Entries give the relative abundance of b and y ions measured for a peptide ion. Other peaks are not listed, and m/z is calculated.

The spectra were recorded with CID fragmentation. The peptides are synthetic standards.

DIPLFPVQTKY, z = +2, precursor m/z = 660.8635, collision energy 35
[229.118, 1%] b2
[310.176, 1%] y2
[319.679, 1%] y5++
[326.171, 1%] b3
[411.224, 1%] y3
[439.255, 2%] b4
[441.740, 1%] y7++
[539.282, 1%] y4
[546.808, 100%] y9++
[570.327, 1%] b10++
[586.324, 8%] b5
[603.350, 1%] y10++
[638.351, 1%] y5
[683.376, 1%] b6
[735.404, 11%] y6
[782.445, 1%] b7
[882.472, 6%] y7
[910.503, 1%] b8
[995.556, 1%] y8
[1011.551, 2%] b9
[1092.609, 7%] y9
[1139.646, 1%] b10

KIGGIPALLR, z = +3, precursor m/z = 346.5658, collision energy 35
[144.605, 1%] y2++
[150.108, 1%] b3++
[175.119, 1%] y1
[178.618, 1%] b4++
[201.147, 2%] y3++
[235.160, 1%] b5++
[236.666, 1%] y4++
[242.186, 1%] b2
[283.687, 5%] b6++
[285.192, 100%] y5++
[288.203, 6%] y2
[299.208, 1%] b3
[319.205, 8%] b7++
[341.734, 1%] y6++
[356.229, 3%] b4
[370.245, 1%] y7++
[375.747, 5%] b8++
[398.756, 1%] y8++
[401.287, 10%] y3
[432.289, 1%] b9++
[455.298, 1%] y9++
[469.313, 51%] b5
[472.324, 7%] y4
[566.366, 1%] b6
[569.377, 7%] y5
[637.403, 2%] b7
[750.487, 1%] b8

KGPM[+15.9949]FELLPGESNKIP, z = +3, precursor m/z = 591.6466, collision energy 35
[229.155, 1%] y2
[283.176, 1%] b3
[289.144, 1%] b5++
[344.187, 1%] y6++
[357.250, 1%] y3
[410.207, 1%] b7++
[421.224, 4%] y8++
[430.212, 1%] b4
[466.749, 1%] b8++
[471.293, 1%] y4
[477.766, 1%] y9++
[534.308, 1%] y10++
[558.325, 1%] y5
[577.280, 1%] b5
[608.308, 1%] b11++
[651.824, 1%] b12++
[672.364, 1%] y12++
[706.323, 1%] b6
[744.389, 1%] y7
[772.893, 14%] b14++
[794.408, 1%] y14++
[819.407, 1%] b7
[822.919, 1%] y15++
[829.435, 100%] b15++
[841.441, 1%] y8
[932.491, 2%] b8
[954.525, 1%] y9
[1029.544, 1%] b9
[1067.609, 1%] y10
[1086.565, 1%] b10
[1215.608, 1%] b11

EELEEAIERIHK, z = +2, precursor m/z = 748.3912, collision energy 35
[259.092, 7%] b2
[284.172, 8%] y2
[372.177, 12%] b3
[397.256, 5%] y3
[398.245, 2%] y6++
[433.764, 2%] y7++
[498.285, 5%] y8++
[501.219, 4%] b4
[550.267, 5%] b9++
[553.357, 32%] y4
[562.807, 6%] y9++
[606.809, 1%] b10++
[619.349, 44%] y10++
[630.262, 4%] b5
[675.338, 100%] b11++
[682.399, 29%] y5
[701.299, 9%] b6
[795.484, 21%] y6
[814.383, 6%] b7
[866.521, 34%] y7
[943.425, 6%] b8
[995.563, 26%] y8
[1099.527, 16%] b9
[1124.606, 10%] y9
[1212.611, 61%] b10
[1237.690, 3%] y10
[1349.670, 24%] b11
[1366.733, 1%] y11

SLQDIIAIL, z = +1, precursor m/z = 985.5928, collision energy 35
[316.223, 1%] y3
[329.182, 1%] b3
[429.307, 1%] y4
[444.209, 1%] b4
[542.391, 1%] y5
[557.293, 5%] b5
[657.418, 1%] y6
[670.377, 10%] b6
[741.414, 42%] b7
[785.477, 1%] y7
[854.498, 100%] b8
[898.561, 1%] y8

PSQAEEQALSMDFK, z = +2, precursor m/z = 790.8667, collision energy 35
[294.181, 33%] y2
[313.151, 9%] b3
[384.188, 11%] b4
[406.205, 1%] y7++
[409.208, 15%] y3
[470.234, 1%] y8++
[513.230, 18%] b5
[540.249, 20%] y4
[599.276, 2%] y10++
[627.281, 100%] y5
[642.273, 18%] b6
[698.824, 17%] y12++
[740.365, 43%] y6
[742.340, 4%] y13++
[770.332, 20%] b7
[811.402, 44%] y7
[841.369, 21%] b8
[939.460, 35%] y8
[954.453, 45%] b9
[1041.485, 14%] b10
[1068.503, 57%] y9
[1172.525, 7%] b11
[1197.546, 40%] y10
[1268.583, 45%] y11
[1287.552, 57%] b12
[1396.641, 7%] y12
[1434.621, 4%] b13
[1483.673, 9%] y13

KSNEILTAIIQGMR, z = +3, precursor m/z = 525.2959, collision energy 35
[175.119, 22%] y1
[182.094, 1%] y3++
[216.134, 1%] b2
[230.114, 1%] b4++
[246.123, 5%] y4++
[302.665, 19%] y5++
[306.159, 23%] y2
[330.177, 3%] b3
[343.198, 5%] b6++
[359.207, 17%] y6++
[363.181, 89%] y3
[393.721, 11%] b7++
[394.726, 13%] y7++
[429.240, 49%] b8++
[445.250, 20%] y8++
[459.220, 16%] b4
[485.782, 100%] b9++
[491.239, 87%] y4
[501.792, 20%] y9++
[542.324, 46%] b10++
[558.334, 7%] y10++
[572.304, 23%] b5
[604.324, 86%] y5
[606.353, 97%] b11++
[622.855, 10%] y11++
[634.864, 52%] b12++
[685.388, 14%] b6
[700.384, 56%] b13++
[717.408, 28%] y6
[723.393, 21%] y13++
[786.436, 16%] b7
[788.445, 10%] y7
[857.473, 38%] b8
[889.492, 2%] y8
[970.557, 28%] b9
[1083.641, 4%] b10
[1211.699, 1%] b11
[1268.721, 1%] b12

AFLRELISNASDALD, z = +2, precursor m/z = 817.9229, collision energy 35
[247.129, 2%] y2
[318.166, 1%] y3
[332.197, 1%] b3
[422.258, 1%] b7++
[433.193, 2%] y4
[488.298, 3%] b4
[520.225, 5%] y5
[558.314, 2%] b10++
[591.262, 4%] y6
[601.830, 1%] b11++
[617.341, 2%] b5
[652.328, 1%] y12++
[659.344, 20%] b12++
[694.862, 100%] b13++
[705.305, 8%] y7
[708.870, 6%] y13++
[730.425, 21%] b6
[751.404, 90%] b14++
[782.404, 2%] y14++
[792.337, 42%] y8
[843.509, 78%] b7
[905.421, 12%] y9
[930.541, 12%] b8
[1018.505, 2%] y10
[1044.584, 13%] b9
[1115.621, 20%] b10
[1147.548, 2%] y11
[1202.653, 7%] b11
[1303.649, 1%] y12
[1317.680, 7%] b12
[1388.717, 14%] b13
[1416.733, 1%] y13

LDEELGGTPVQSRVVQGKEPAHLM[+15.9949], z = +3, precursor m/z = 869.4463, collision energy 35
[279.137, 1%] y2
[357.168, 1%] y6++
[358.161, 2%] b3
[416.196, 1%] y3
[449.726, 1%] y8++
[487.203, 8%] b4
[487.233, 8%] y4
[513.755, 1%] y9++
[563.290, 1%] y10++
[584.286, 6%] y5
[600.288, 5%] b5
[657.309, 2%] b6
[690.874, 1%] y12++
[691.849, 1%] b13++
[713.329, 3%] y6
[714.330, 3%] b7
[734.390, 6%] y13++
[741.383, 1%] b14++
[790.918, 2%] b15++
[798.420, 8%] y14++
[815.378, 6%] b8
[841.424, 2%] y7
[847.954, 8%] y15++
[854.947, 2%] b16++
[883.458, 1%] b17++
[896.480, 52%] y16++
[898.445, 6%] y8
[912.431, 1%] b9
[947.004, 13%] y17++
[947.505, 13%] b18++
[975.515, 29%] y18++
[1004.026, 100%] y19++
[1011.499, 4%] b10
[1012.026, 4%] b19++
[1026.504, 2%] y9
[1060.553, 29%] b20++
[1060.568, 29%] y20++
[1096.071, 1%] b21++
[1125.089, 10%] y21++
[1125.572, 10%] y10
[1139.558, 1%] b11
[1164.601, 9%] b22++
[1189.610, 3%] y22++
[1221.143, 1%] b23++
[1224.641, 1%] y11
[1226.590, 1%] b12
[1247.124, 2%] y23++
[1380.742, 1%] y12
[1382.691, 1%] b13
[1467.774, 1%] y13
[1481.759, 1%] b14
[1580.828, 1%] b15
[1765.908, 1%] b17

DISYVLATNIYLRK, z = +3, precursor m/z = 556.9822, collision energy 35
[208.653, 1%] y3++
[229.118, 5%] b2
[290.184, 1%] y4++
[303.214, 1%] y2
[316.150, 1%] b3
[346.726, 1%] y5++
[403.748, 1%] y6++
[416.298, 1%] y3
[454.272, 1%] y7++
[479.214, 1%] b4
[489.790, 2%] y8++
[546.332, 2%] y9++
[578.282, 1%] b5
[579.361, 1%] y4
[595.866, 7%] y10++
[677.398, 4%] y11++
[691.366, 3%] b6
[692.445, 1%] y5
[720.914, 100%] y12++
[761.917, 1%] b13++
[762.403, 1%] b7
[806.488, 1%] y6
[863.451, 1%] b8
[907.536, 1%] y7
[977.494, 1%] b9
[978.573, 1%] y8
[1091.657, 1%] y9

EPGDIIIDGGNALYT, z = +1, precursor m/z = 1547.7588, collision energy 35
[467.250, 2%] y4
[512.235, 1%] b5
[581.293, 1%] y5
[625.319, 7%] b6
[638.314, 1%] y6
[695.336, 1%] y7
[738.403, 28%] b7
[810.363, 57%] y8
[853.430, 18%] b8
[910.452, 10%] b9
[923.447, 100%] y9
[967.473, 6%] b10
[1036.531, 36%] y10
[1081.516, 8%] b11
[1149.615, 8%] y11
[1152.553, 23%] b12
[1264.642, 7%] y12
[1265.637, 64%] b13
[1321.663, 15%] y13
[1418.716, 7%] y14
[1428.701, 96%] b14

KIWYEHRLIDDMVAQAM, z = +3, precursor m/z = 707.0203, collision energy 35
[221.095, 4%] y2
[242.186, 1%] b2
[296.168, 1%] b4++
[349.154, 2%] y3
[420.191, 2%] y4
[428.266, 1%] b3
[429.219, 1%] b6++
[507.269, 1%] b7++
[519.260, 2%] y5
[591.329, 12%] b4
[620.353, 4%] b9++
[631.815, 17%] y11++
[650.300, 4%] y6
[677.867, 3%] b10++
[720.372, 1%] b5
[735.380, 3%] b11++
[764.866, 1%] y13++
[765.327, 2%] y7
[800.901, 6%] b12++
[846.398, 1%] y14++
[850.435, 45%] b13++
[857.430, 2%] b6
[880.354, 1%] y8
[885.953, 36%] b14++
[939.437, 2%] y15++
[949.983, 100%] b15++
[985.501, 66%] b16++
[993.438, 1%] y9
[995.979, 6%] y16++
[1013.532, 1%] b7
[1106.522, 1%] y10
[1126.616, 1%] b8
[1239.700, 1%] b9
[1262.623, 1%] y11
[1354.727, 1%] b10
[1399.682, 1%] y12

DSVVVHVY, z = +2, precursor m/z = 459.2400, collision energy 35
[182.081, 7%] y1
[203.066, 13%] b2
[259.142, 1%] y4++
[281.150, 5%] y2
[302.135, 22%] b3
[308.676, 1%] y5++
[319.169, 1%] b6++
[358.211, 9%] y6++
[368.703, 1%] b7++
[401.203, 34%] b4
[418.208, 18%] y3
[500.271, 8%] b5
[517.277, 69%] y4
[616.345, 100%] y5
[637.330, 5%] b6
[715.414, 33%] y6
[736.399, 9%] b7
[802.446, 1%] y7